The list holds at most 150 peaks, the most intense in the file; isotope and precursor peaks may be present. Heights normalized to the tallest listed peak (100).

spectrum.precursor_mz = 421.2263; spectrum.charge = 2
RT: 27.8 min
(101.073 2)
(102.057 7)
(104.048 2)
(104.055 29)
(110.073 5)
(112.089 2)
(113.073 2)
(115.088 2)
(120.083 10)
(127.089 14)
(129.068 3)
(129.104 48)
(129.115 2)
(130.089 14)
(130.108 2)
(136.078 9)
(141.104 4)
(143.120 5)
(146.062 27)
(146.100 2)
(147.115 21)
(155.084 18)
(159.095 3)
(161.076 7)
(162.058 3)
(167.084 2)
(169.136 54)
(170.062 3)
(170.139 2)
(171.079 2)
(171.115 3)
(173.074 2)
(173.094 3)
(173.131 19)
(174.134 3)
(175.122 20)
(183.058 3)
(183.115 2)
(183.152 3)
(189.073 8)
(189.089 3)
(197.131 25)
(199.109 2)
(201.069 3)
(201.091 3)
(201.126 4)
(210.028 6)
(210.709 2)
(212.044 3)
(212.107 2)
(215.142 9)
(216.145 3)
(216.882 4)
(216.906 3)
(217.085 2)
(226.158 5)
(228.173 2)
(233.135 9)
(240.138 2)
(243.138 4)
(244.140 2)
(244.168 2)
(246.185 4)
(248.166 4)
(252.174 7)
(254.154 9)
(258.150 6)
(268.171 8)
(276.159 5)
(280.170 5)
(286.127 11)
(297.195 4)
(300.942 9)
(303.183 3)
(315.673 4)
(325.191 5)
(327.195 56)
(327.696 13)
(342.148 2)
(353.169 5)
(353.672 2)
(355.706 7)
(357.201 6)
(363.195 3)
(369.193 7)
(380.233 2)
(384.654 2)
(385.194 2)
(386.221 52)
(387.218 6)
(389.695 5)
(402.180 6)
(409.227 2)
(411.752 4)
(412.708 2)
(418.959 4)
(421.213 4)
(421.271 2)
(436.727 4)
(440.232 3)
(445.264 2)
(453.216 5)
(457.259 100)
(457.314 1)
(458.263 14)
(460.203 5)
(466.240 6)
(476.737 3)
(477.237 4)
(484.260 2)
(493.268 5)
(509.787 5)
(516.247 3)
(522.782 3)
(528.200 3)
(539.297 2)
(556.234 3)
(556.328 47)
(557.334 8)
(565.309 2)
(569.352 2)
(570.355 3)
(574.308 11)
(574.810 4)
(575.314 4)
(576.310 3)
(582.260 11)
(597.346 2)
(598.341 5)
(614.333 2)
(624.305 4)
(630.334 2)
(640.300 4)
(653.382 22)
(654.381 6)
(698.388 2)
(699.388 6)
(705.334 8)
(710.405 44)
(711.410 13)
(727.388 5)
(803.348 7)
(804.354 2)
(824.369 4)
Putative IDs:
1) MGPVAPNR - 99%
Modified residues: none; Theoretical neutral mass: 840.4276 Da; Share of listed intensity explained: 54%; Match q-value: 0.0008; Neutral mass: 840.438 Da; Peptide ends: one end was not made by the enzyme
Fragment assignments: {"104.055": "imm. M", "112.089": "imm. R-NH3", "127.089": "internal GP-CO", "129.115": "imm. R", "143.120": "internal VA-CO", "155.084": "internal GP", "161.076": "a2", "169.136": "internal PV-CO", "170.139": "internal PV-CO 13C", "171.115": "internal VA", "175.122": "y1", "189.073": "b2", "197.131": "internal PV", "212.107": "internal PN", "254.154": "internal GPV", "268.171": "internal PVA", "286.127": "b3", "325.191": "internal GPVA", "327.195": "y6 2+", "327.696": "y6 2+ 13C", "355.706": "y7 2+", "357.201": "a4", "369.193": "y3-NH3", "385.194": "b4", "386.221": "y3", "440.232": "y4-NH3", "457.259": "y4", "458.263": "y4 13C", "539.297": "y5-NH3", "556.328": "y5", "557.334": "y5 13C", "653.382": "y6", "654.381": "y6 13C", "710.405": "y7", "711.410": "y7 13C"}

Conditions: Experimental condition: material: bacterial cells; medium: meat simulation medium; time: exponential growth phase. The digesting enzyme was trypsin. Peptides were fragmented with HCD and the spectra were recorded on Q Exactive HF-X.